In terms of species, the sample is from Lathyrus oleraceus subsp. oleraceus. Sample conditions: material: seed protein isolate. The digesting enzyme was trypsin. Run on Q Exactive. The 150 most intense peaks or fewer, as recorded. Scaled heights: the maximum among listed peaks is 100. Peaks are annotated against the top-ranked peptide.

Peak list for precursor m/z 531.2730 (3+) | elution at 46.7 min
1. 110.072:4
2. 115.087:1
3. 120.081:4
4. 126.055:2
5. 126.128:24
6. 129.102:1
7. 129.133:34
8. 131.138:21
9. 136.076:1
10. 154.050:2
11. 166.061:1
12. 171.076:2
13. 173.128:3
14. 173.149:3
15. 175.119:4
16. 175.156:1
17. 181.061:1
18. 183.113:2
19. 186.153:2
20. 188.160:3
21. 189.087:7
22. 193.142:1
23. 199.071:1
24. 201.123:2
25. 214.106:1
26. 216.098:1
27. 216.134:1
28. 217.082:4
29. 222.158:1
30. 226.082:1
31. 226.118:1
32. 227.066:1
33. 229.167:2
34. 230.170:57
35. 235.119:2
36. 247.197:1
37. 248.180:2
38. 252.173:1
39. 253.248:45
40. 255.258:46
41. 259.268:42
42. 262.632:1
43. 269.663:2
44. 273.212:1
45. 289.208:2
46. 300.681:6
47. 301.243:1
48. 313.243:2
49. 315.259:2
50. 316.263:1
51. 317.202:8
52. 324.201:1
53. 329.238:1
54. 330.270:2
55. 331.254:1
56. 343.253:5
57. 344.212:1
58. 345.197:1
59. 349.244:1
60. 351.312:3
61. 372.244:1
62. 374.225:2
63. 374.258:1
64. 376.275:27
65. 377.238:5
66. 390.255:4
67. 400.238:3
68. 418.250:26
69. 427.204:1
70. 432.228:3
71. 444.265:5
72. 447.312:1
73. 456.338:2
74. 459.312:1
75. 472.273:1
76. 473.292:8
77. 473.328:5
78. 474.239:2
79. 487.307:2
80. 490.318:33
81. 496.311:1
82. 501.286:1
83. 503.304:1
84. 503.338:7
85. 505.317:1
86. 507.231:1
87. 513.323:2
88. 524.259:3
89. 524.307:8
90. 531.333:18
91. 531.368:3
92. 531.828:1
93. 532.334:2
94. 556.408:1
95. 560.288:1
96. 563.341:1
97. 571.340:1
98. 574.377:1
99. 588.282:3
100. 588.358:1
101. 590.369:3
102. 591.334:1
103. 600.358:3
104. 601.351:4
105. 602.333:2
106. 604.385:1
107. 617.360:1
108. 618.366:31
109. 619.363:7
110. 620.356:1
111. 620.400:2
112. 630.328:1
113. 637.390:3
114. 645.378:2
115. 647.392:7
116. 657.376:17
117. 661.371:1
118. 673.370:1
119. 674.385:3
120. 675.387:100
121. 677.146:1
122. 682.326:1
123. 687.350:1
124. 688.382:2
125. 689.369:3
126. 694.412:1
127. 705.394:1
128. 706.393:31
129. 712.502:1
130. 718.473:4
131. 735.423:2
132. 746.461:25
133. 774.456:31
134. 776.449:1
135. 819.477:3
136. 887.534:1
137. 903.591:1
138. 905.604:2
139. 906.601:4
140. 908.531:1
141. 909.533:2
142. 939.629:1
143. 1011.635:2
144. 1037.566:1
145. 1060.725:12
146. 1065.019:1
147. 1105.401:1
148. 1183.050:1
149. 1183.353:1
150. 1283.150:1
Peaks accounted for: 110.07 imm(H), 120.08 imm(F), 126.13 reporter ion, 129.13 reporter ion, 131.14 reporter ion, 175.12 y1, 214.11 y3++, 230.17 intact tag, 262.63 y4++, 349.24 a1, 377.24 b1, 427.20 y3, 496.31 a2, 507.23 y4-NH3, 524.26 y4, 524.31 b2, 637.39 b3, 682.33 y6, 694.41 b4
Sequence: [TMT6plex]-FFLGTDSAPHDR
P(correct): 0.90
Competing matches: none
Molecular formula: C69[13C]4H107N18[15N]O21
Calculated mass: 1590.7993 Da
Precursor error: -1.4 ppm
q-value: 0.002
Source protein: Dihydroorotase, mitochondrial (KIW84_073797, A0A9D4VPV0)
Measured neutral mass: 1590.797 Da
Likely co-fragmented peptide: [TMT6plex]-STISGVISENK[TMT6plex] [z=3] - 376.28 y1, 418.25 b2, 490.32 y2, 531.33 b3, 618.37 b4, 619.36 y3, 675.39 b5, 706.39 y4, 774.46 b6, 819.48 y5, 887.53 b7